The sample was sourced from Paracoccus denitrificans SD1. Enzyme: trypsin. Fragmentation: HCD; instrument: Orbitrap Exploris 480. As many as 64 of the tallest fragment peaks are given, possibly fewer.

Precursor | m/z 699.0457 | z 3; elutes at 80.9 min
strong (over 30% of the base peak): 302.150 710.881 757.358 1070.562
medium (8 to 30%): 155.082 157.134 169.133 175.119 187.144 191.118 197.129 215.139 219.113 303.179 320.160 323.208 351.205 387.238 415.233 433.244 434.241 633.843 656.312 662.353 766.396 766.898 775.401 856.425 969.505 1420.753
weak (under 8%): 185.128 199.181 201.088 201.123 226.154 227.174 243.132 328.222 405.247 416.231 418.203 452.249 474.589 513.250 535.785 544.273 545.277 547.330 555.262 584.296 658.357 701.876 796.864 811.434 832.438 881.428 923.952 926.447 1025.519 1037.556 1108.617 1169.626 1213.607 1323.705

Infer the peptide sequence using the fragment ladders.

The precursor sits at m/z 699.0457 with charge 3+, so the neutral mass is 2094.115 Da.

y-ion series, C-terminus onward, starting at 19.018 (water plus a proton):
y1 175.119: +156.101 = R
y 303.179: +128.060 = a mass that would fit Q, or A + G
y 418.203: +115.024 = D
y 555.262: +137.059 = H
y 656.312: +101.050 = T
y 757.358: +101.046 = T
y 856.425: +99.067 = V
y 969.505: +113.080 = L/I
y 1070.562: +101.057 = T
y 1169.626: +99.064 = V
y 1323.705: +154.079 = a mass that would fit G + P
y 1420.753: +97.048 = P
Last y ion to whole peptide (MH+): 674.37 = an unresolved gap

Take a proton (1.007) as the start and read the b series from the N-terminus:
b2 219.113: +218.106 = a mass that would fit A + F
b3 320.160: +101.047 = T
b4 433.244: +113.084 = L/I

The complement of y 1420.753 lies 242.13 from b 433.244: a mass that would fit E + L/I, or K + N

What the steps support is [218.106]TL[242.13]P[154.079]VTLVTTHD[128.060]R; they leave the rest open. I and L are not distinguished.

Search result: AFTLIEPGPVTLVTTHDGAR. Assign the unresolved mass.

218.106 = AF (calculated 218.106)
242.13 = IE (calculated 242.127)
154.079 = GP (calculated 154.074)
128.060 = GA (calculated 128.059)
Calculated mass 2094.111 Da; observed 2094.115 Da.

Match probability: 99%
Peak assignments: 175.12: y1 | 303.18: y3 | 418.20: y4 | 555.26: y5 | 656.31: y6 | 757.36: y7 | 856.43: y8 | 969.51: y9 | 1070.56: y10 | 535.79: y10 2+ | 1169.63: y11 | 633.84: y12 2+ | 1323.71: y13 | 662.35: y13 2+ | 1420.75: y14 | 710.88: y14 2+ | 775.40: y15 2+ | 219.11: b2 | 320.16: b3 | 433.24: b4 | 701.88: y14-H2O 2+ | 766.40: y15-H2O 2+ | 302.15: b3-H2O | 415.23: b4-H2O | 811.43: b8-H2O | 191.12: a2 | 405.25: a4 | 155.08: PG internal | 169.13: PV-CO internal | 187.14: TL-CO internal | 197.13: PV internal | 199.18: LI-CO internal | 201.12: VT internal | 215.14: TL internal | 227.17: LI internal | 243.13: IE internal | 328.22: TLI internal | 351.21: PGPV internal | 452.25: PGPVT internal | 766.90: y15-H2O 2+ 13C